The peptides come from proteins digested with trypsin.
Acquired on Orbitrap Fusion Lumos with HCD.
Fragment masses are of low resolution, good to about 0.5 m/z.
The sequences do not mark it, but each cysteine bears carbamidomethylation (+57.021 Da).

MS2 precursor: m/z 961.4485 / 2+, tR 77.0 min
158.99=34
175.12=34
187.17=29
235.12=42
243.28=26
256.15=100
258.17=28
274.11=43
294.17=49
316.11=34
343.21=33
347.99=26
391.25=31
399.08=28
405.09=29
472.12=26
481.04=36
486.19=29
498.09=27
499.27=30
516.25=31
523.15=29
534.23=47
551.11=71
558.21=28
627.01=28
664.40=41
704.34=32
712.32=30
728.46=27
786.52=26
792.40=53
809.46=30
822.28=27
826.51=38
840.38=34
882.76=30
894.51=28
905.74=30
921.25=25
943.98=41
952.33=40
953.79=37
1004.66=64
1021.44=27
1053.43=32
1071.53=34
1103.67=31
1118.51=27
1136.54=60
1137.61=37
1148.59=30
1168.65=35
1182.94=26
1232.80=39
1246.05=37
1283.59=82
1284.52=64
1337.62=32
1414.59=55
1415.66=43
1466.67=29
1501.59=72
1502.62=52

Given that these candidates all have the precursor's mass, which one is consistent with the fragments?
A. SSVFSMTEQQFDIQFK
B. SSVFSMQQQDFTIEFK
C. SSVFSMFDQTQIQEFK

C (SSVFSMFDQTQIQEFK). How many b and y ions match? 8 for A, 6 for B and 12 for C.

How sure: firm
Peak annotations: 294.17: y2, 551.11: y4, 664.40: y5, 792.40: y6, 1021.44: y8, 1136.54: y9, 1283.59: y10, 1414.59: y11, 1501.59: y12, 175.12: b2, 274.11: b3, 405.09: y3-H2O, 1118.51: y9-H2O, 256.15: b3-H2O, 952.33: p-H2O^2+, 1137.61: y9 isotope, 1284.52: y10 isotope, 1415.66: y11 isotope, 1502.62: y12 isotope